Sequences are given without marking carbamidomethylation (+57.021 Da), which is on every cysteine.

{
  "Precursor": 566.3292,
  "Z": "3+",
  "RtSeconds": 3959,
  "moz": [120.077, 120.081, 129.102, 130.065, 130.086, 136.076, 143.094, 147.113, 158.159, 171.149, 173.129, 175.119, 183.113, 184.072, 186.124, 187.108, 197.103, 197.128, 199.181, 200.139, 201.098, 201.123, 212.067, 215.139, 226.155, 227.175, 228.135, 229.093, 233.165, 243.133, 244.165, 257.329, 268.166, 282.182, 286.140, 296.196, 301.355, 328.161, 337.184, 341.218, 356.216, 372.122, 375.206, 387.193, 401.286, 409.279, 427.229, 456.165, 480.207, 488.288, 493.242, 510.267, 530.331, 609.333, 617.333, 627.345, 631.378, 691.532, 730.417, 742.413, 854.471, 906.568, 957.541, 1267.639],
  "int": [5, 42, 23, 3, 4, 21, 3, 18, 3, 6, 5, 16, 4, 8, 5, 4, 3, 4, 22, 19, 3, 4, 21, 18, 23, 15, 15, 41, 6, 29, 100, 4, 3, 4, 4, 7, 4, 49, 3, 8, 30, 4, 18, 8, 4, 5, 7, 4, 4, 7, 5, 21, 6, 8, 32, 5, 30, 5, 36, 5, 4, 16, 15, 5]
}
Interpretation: NNVVSLINLLELMPK
Probability: 0.99
Other candidates: none
Modifications: none | Molecular formula: C76H133N19O22S | Error: +3.8 ppm | Matched intensity: 68% | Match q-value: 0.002 | Measured neutral mass: 1695.966 Da | Order taken from the database: S5-L6
Fragment annotation: y2 244.165, b3 328.161, b2 229.093, y6 730.417, y5 617.333, internal-LLE 356.216, internal-LE 243.133, y2-H2O 226.155, y1-H2O 129.102, internal-LI-CO 199.181, b2-NH3 212.067, internal-IN-CO 200.139, internal-LE-CO 215.139, y1 147.113, y3 375.206, internal-IN 228.135, y8 957.541, internal-LI 227.175, b6-H2O 609.333, internal-LIN 341.218, b4 427.229, y4 488.288, b6 627.345, internal-SL-CO 173.129, b8 854.471, internal-VS 187.108, internal-SL 201.123, y1-NH3 130.086, internal-SL-H2O 183.113, a2 201.098

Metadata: Protease used: trypsin. Precursors were fragmented using HCD; instrument: Q Exactive.